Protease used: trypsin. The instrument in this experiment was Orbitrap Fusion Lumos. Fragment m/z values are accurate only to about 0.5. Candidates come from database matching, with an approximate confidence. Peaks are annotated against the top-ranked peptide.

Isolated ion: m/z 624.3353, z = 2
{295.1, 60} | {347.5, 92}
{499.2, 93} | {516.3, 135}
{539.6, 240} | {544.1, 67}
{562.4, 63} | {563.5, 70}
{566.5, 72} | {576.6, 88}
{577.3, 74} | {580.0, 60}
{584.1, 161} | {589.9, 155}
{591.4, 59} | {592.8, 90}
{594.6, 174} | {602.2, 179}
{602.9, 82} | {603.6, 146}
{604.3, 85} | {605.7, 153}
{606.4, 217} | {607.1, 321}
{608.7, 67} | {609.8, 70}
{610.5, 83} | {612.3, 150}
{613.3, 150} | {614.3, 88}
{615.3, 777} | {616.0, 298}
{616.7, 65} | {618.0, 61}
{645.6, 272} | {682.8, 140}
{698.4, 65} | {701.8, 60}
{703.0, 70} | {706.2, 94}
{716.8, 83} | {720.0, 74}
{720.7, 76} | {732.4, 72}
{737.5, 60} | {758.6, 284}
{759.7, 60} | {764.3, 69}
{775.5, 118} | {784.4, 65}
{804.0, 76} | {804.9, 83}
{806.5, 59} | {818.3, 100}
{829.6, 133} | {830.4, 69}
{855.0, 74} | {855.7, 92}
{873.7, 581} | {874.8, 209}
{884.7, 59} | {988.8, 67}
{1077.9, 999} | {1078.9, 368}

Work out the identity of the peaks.
  516.3 y4
  645.6 y5 +E
  758.6 y6 +L
  873.7 y7 +D
  1077.9 y9 +GF
  539.6 y9++
  603.6 b6
  732.4 b7 +E
  855.7 y7-H2O
  829.6 b8-H2O
  347.5 a4
  615.3 prec-H2O++
  759.7 y6 isotope
  830.4 b8-H2O isotope
  874.8 y7 isotope
  1078.9 y9 isotope

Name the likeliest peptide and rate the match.
AVGFDLEDLLR (99%)

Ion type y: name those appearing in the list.
y4, y5, y6, y7 and y9.